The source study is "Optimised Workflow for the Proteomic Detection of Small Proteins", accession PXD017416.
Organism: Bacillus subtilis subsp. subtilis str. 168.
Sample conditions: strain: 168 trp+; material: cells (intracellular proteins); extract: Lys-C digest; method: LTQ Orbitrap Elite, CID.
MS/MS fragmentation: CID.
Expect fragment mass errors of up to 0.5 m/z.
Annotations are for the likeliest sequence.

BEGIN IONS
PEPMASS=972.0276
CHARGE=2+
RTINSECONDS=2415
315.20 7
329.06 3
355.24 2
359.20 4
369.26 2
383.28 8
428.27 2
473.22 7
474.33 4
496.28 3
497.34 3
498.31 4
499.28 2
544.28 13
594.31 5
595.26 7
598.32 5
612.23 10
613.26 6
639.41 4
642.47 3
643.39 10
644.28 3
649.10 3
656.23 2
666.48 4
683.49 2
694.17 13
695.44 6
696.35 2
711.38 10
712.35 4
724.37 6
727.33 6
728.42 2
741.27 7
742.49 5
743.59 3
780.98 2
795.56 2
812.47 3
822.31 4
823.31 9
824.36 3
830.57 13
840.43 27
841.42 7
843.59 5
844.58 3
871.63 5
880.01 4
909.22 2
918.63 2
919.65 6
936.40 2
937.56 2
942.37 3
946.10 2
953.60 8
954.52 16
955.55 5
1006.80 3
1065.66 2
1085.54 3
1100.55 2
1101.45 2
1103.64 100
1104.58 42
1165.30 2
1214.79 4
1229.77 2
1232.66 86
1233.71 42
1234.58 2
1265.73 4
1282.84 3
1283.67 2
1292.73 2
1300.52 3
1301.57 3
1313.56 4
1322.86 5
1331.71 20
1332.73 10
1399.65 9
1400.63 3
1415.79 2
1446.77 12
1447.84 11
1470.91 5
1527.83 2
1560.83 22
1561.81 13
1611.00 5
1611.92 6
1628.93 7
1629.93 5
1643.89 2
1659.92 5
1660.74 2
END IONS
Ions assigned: 315.20: y3, 355.24: a4, 383.28: b4, 473.22: y5, 497.34: b5, 544.28: y6, 594.31: b6-H2O, 595.26: b6-NH3, 612.23: b6, 643.39: y7, 644.28: y7 M+1, 683.49: a7, 711.38: b7, 712.35: b7 M+1, 742.49: y8, 743.59: y8 M+1, 780.98: y15++, 812.47: a8, 823.31: b8-NH3, 824.36: b8-NH3 M+1, 830.57: y16++, 840.43: b8, 841.42: b8 M+1, 843.59: y9, 844.58: y9 M+1, 880.01: y17++, 937.56: b9, 1085.54: y11-H2O, 1100.55: b10, 1103.64: y11, 1104.58: y11 M+1, 1232.66: y12, 1233.71: y12 M+1, 1331.71: y13, 1332.73: y13 M+1, 1399.65: b13, 1400.63: b13 M+1, 1446.77: y14, 1447.84: y14 M+1, 1470.91: b14, 1527.83: b15, 1560.83: y15, 1561.81: y15 M+1, 1611.92: b16-NH3, 1628.93: b16, 1629.93: b16 M+1, 1659.92: y16, 1660.74: y16 M+1
Peptide: AIVVNDVEPYTVVAGTPAK (prob. 99%)
Chemical formula: C88H143N21O28
Theoretical neutral mass: 1942.0411 Da
Backbone bonds with an ion: 15 of 18
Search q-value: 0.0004
Taxon: Bacillus subtilis